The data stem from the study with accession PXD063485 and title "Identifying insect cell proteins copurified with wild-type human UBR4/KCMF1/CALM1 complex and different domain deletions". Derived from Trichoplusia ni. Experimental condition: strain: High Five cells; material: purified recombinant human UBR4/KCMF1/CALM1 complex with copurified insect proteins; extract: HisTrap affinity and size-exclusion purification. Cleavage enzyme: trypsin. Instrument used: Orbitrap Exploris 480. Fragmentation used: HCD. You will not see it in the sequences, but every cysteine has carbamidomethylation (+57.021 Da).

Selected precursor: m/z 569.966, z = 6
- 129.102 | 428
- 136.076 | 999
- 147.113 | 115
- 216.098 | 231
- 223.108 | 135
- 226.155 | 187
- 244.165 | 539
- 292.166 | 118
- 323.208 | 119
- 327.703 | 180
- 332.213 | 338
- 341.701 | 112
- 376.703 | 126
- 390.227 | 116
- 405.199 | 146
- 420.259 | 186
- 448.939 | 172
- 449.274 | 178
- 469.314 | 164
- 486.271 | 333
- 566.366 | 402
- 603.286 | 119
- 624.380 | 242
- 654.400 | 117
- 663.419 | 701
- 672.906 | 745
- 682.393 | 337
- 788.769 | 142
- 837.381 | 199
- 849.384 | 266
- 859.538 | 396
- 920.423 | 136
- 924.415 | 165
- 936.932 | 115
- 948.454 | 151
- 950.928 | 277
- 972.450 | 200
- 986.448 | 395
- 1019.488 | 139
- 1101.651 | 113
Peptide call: YSGRTNSASQADYTGRGGAAVPPYKPVPPPKPK
Estimated confidence: probable
Mods: none
Chemical formula: C152H236N44O46
Matched intensity: 81%
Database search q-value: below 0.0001
Protein match: Tight junction protein ZO-1-like isoform X1 (LOC113499368, A0A7E5W4N3)
Residues: 1199-1231
Organism: Trichoplusia ni
Neutral mass: 3413.752 Da
Peaks accounted for: imm. Y at 136.076; y12^2+ at 672.906; y6 at 663.419; y2 at 244.165; y1-H2O at 129.102; y5 at 566.366; y8 at 859.538; b20^2+ at 986.448; y6^2+ at 332.213; internal PPYKPV at 682.393; internal PPYK at 486.271; b19^2+ at 950.928; b16-H2O^2+ at 849.384; y11^2+ at 624.380; internal TN at 216.098; b8 at 837.381; y2-H2O at 226.155; internal PPPK at 420.259; y12^3+ iso1 at 449.274; y12^3+ at 448.939; b9 at 924.415; y4 at 469.314; a2 at 223.108; internal PPK at 323.208; internal YK at 292.166; y1 at 147.113